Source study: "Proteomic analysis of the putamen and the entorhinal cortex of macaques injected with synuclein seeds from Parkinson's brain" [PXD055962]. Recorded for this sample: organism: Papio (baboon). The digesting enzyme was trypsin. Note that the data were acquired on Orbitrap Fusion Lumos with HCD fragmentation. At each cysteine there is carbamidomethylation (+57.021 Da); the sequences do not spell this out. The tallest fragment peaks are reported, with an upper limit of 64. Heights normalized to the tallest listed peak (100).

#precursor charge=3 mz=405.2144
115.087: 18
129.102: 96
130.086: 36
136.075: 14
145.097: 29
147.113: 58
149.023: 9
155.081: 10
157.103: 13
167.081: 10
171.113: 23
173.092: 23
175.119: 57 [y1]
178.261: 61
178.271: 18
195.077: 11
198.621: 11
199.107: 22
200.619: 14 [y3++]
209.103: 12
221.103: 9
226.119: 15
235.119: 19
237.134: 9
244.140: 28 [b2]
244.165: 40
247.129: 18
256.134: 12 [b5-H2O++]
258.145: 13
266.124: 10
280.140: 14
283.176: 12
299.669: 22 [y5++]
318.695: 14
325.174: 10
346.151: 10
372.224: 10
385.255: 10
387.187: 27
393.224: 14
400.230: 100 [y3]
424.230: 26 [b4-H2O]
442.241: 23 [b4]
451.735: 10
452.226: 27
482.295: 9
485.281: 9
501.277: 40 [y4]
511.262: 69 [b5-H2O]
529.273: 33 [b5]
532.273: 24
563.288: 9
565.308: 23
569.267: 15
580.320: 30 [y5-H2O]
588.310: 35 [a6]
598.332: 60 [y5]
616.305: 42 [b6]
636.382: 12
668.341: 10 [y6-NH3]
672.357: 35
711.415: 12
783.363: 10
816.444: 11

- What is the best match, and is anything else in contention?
  1. RSPTSSPTPQR - secure

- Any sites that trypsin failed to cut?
  Yes, 1; the enzyme did not cut after R1.

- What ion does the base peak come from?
  At m/z 400.230: y3, corresponding to the last 3 residues (PQR), charge 1+.